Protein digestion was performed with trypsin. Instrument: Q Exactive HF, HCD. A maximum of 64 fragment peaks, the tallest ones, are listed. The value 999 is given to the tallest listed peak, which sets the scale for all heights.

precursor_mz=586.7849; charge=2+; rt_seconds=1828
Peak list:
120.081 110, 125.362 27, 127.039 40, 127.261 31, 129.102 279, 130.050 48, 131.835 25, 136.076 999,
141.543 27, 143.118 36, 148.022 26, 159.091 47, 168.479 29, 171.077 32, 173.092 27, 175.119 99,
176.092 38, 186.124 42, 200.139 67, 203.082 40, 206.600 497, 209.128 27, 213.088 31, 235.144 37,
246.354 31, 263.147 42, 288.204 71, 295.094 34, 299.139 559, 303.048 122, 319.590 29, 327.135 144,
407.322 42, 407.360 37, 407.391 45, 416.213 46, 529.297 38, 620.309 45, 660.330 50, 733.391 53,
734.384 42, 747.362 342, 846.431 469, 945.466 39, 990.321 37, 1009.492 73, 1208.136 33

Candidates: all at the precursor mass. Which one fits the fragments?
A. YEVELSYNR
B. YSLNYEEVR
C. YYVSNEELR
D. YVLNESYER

YYVSNEELR, choice C.

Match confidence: near certain, 99%
Explained peaks: 136.076 Imm-Y; 299.139 a2; 846.431 y7; 747.362 y6; 327.135 b2; 175.119 y1; 1009.492 y8; 288.204 y2; 660.330 y5